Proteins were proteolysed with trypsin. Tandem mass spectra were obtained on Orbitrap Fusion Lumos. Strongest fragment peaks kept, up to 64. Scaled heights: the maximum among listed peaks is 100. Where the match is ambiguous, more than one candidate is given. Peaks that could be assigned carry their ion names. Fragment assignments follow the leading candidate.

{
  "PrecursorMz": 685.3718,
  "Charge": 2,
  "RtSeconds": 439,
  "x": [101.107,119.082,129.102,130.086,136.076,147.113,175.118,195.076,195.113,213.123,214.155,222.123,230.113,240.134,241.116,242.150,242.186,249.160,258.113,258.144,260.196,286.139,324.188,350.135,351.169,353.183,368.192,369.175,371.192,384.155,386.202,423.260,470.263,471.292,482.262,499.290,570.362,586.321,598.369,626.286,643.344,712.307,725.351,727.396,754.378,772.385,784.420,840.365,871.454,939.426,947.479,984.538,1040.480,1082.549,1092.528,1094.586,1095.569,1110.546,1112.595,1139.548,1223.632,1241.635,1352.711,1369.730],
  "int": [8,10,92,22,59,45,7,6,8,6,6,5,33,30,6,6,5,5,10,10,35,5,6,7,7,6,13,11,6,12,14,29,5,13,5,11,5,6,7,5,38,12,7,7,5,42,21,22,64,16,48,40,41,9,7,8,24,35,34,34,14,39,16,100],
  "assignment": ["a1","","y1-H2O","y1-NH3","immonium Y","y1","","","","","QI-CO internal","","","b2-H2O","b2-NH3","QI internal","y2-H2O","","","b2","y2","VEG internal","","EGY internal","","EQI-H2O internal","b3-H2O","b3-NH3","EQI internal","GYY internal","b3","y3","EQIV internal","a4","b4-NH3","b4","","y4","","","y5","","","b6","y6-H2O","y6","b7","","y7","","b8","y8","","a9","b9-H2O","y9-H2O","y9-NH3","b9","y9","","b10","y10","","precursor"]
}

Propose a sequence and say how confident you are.
KEQIVEGYYLK
Chance of being right: 0.99

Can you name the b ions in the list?
b2, b3, b4, b6, b7, b8, b9 and b10.

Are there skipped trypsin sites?
1 left uncut: after K1.

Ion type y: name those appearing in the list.
y1, y2, y3, y4, y5, y6, y7, y8, y9 and y10.